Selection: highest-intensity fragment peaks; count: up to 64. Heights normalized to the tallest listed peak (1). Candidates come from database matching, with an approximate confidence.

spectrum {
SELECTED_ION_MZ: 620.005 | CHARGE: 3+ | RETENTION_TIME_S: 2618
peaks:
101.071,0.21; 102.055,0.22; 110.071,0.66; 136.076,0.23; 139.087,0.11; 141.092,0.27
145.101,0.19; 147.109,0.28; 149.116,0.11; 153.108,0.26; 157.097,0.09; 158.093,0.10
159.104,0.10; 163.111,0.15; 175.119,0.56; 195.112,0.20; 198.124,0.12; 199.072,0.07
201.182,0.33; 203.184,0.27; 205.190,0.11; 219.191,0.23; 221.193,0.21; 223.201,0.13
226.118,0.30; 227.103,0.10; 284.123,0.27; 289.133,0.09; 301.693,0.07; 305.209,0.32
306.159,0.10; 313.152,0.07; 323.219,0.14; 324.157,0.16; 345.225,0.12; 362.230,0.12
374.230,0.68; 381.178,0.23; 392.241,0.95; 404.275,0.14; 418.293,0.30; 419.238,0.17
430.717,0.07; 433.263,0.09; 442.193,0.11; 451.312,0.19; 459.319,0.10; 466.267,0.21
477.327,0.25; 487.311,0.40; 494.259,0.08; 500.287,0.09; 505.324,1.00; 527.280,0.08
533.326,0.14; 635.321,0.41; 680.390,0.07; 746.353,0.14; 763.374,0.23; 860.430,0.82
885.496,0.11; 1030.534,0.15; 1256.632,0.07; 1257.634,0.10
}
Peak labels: 175.119 y1, 306.159 y2, 419.238 y3, 635.321 y5, 763.374 y6, 860.430 y7, 430.717 y7++, 1030.534 y9, 1256.632 y11, 392.241 b1, 505.324 b2, 885.496 b6, 158.093 y1-NH3, 289.133 y2-NH3, 746.353 y6-NH3, 487.311 b2-H2O, 477.327 a2, 284.123 int PEG, 313.152 int PQS, 324.157 int PPE, 381.178 int PPEG, 442.193 int PQSE, 494.259 int PPEGL, 101.071 Imm-Q, 102.055 Imm-E, 1257.634 y11 13C
Best candidate: [iTRAQ8plex]-SIPPEGLPQSELMR (very high, 99%)
PTMs: an iTRAQ 8-plex tag on the N-terminus
Chemical formula: C74[13C]7H136N21[15N]O25S
Calculated mass: 1856.9973 Da
Explained intensity: 49%
Backbone bonds with an ion: 11 of 13
Observed mass: 1856.993 Da
Stretches of unproven order: P4-E5, S10-E11

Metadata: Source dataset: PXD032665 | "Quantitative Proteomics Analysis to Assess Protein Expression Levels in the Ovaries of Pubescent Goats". The sample was taken from Capra hircus. Conditions of this sample: strain: Anhui white goat; material: ovary; itraq mix: prepubertal and pubertal ovaries. Proteins were proteolysed with trypsin. Instrument = Q Exactive HF.